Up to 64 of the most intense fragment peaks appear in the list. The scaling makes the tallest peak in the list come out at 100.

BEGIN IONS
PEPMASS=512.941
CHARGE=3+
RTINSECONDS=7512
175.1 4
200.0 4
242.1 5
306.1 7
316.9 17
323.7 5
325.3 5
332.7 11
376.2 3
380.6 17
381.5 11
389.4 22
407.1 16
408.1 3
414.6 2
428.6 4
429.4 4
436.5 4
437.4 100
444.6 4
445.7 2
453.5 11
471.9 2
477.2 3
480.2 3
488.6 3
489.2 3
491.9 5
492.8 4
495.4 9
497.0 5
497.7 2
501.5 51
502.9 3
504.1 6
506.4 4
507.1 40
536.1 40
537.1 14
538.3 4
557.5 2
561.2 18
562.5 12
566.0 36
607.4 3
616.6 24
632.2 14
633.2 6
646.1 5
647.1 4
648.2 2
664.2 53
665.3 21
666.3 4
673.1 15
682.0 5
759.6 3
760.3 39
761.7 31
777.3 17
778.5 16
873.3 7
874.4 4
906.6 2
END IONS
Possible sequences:
1. (+229.16)-SLMAQLQETMR	99%
Elemental formula: C61[13C]4H114N17[15N]O20S2
Calculated mass: 1535.8003 Da
Matched intensity: 70%
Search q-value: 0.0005
Protein: GTPase-activating protein and VPS9 domain-containing protein 1 (Gapvd1, Q6PAR5)
Residues the ladder does not order: S1-M3
Peaks accounted for: 175.1 is y1; 306.1 is y2; 407.1 is y3; 536.1 is y4; 664.2 is y5; 332.7 is y5 2+; 777.3 is y6; 389.4 is y6 2+; 453.5 is y7 2+; 561.2 is b3; 632.2 is b4; 760.3 is b5; 873.3 is b6; 437.4 is b6 2+; 501.5 is b7 2+; 566.0 is b8 2+; 616.6 is b9 2+; 646.1 is y5-H2O; 507.1 is precursor-H2O 3+; 408.1 is y3 M+1; 537.1 is y4 M+1; 633.2 is b4 M+1; 665.3 is y5 M+1; 874.4 is b6 M+1

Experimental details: The study's record names Homo sapiens and Mus musculus. Recorded for this sample: material: hippocampus; tmt channels: Ubqln2 knockout and wild type littermates mixed; method: TMT10-plex SPS-MS3, Orbitrap Fusion; fraction: 6. Peptides were generated by digestion with trypsin. Fragmentation mode: CID. Fragments were measured at unit resolution, so match them within 0.5 m/z.